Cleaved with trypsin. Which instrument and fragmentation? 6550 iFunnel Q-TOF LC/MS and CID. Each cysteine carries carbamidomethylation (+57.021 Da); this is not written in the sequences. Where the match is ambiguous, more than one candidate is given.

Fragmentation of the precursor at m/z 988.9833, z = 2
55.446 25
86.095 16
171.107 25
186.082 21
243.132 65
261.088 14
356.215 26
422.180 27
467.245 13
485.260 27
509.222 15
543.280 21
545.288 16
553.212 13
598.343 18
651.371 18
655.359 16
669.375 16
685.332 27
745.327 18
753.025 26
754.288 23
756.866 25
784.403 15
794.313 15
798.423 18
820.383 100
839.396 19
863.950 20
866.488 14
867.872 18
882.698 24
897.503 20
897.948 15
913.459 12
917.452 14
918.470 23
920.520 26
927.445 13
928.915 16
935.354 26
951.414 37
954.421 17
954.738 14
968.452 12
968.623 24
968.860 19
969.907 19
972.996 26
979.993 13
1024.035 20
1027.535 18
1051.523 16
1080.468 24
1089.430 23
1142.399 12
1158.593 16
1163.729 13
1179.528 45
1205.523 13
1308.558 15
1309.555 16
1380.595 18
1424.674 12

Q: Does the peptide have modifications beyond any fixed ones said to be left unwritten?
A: Nope.

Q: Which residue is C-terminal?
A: R, arginine.

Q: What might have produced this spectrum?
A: LEIELAEVEMPGLMSCR
Reliability: 99%
Next best: nothing close

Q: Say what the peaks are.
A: 86.095 [L/I immonium]; 243.132 [b2]; 356.215 [b3]; 422.180 [y3]; 467.245 [b4-H2O]; 485.260 [b4]; 553.212 [y4]; 598.343 [b5]; 651.371 [b6-H2O]; 669.375 [b6]; 798.423 [b7]; 820.383 [y7]; 897.503 [b8]; 951.414 [y8]; 1080.468 [y9]; 1179.528 [y10]; 1308.558 [y11]; 1309.555 [y11 M+1]